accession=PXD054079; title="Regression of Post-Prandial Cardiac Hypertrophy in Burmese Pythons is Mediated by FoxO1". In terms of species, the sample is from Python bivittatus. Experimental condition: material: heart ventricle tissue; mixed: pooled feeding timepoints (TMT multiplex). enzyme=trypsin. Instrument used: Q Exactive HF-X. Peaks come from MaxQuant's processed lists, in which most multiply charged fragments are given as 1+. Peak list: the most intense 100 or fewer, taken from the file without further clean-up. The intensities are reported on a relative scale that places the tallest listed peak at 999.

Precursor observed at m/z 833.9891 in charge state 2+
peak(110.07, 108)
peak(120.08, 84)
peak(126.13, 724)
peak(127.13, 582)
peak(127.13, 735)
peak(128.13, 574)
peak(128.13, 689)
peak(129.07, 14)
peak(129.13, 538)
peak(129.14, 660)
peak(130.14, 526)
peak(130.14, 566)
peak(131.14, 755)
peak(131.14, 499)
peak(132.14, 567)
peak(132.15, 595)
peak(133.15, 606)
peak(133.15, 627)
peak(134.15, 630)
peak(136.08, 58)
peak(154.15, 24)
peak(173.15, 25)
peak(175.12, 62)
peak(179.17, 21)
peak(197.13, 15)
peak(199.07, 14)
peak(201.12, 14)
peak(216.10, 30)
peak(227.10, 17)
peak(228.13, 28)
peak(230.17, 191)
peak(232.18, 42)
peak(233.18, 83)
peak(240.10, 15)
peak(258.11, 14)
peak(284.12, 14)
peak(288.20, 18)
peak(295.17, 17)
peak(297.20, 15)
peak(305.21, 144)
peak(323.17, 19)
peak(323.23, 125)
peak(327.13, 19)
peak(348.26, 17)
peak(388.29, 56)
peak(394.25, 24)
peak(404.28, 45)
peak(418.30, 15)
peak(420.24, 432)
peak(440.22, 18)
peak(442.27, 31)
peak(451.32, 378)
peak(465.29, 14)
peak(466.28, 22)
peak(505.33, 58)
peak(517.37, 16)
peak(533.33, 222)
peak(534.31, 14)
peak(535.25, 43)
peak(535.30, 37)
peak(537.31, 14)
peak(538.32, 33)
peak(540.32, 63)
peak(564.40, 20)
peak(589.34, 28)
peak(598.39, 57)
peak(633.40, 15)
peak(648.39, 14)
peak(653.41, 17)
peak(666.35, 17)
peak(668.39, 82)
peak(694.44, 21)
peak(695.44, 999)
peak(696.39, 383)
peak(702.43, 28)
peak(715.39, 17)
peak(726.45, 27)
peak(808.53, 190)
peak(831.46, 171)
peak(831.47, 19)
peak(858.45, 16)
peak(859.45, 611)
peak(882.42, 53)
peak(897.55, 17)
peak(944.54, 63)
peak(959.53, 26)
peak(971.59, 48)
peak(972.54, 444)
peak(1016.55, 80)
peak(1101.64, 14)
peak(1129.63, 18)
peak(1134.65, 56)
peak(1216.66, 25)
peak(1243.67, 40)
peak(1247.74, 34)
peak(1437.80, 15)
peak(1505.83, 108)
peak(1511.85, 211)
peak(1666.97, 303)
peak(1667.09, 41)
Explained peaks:
451.32: y1 +K[TMTpro]
598.39: y2 +F
695.44: y3 +P
808.53: y4 +L
971.59: y5 +Y
1134.65: y6 +Y
1247.74: y7 +I
420.24: b1 +[TMTpro]-D
533.33: b2 +I
696.39: b3 +Y
859.45: b4 +Y
972.54: b5 +L
1216.66: b7 +PF
505.33: a2
668.39: a3
831.46: a4
944.54: a5
1666.97: parent
327.13: internal-YY
440.22: internal-IYY
120.08: imm F
136.08: imm Y
305.21: cleaved tag
126.13: reporter ion
127.13: reporter ion
127.13: reporter ion
128.13: reporter ion
128.13: reporter ion
129.13: reporter ion
129.14: reporter ion
130.14: reporter ion
130.14: reporter ion
131.14: reporter ion
131.14: reporter ion
132.14: reporter ion
132.15: reporter ion
133.15: reporter ion
133.15: reporter ion
134.15: reporter ion
Call: [TMTpro]-DIYYLPFK[TMTpro] 0.99
Mods: a TMTpro tag on the N-terminus and a TMTpro tag on K8 | Elemental formula: C70[13C]14H125N11[15N]4O19 | Theoretical neutral mass: 1665.9627 Da | Precursor error: +0.6 ppm | Cleavages seen: 7 of 7 | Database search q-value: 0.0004 | Precursor neutral mass: 1665.964 Da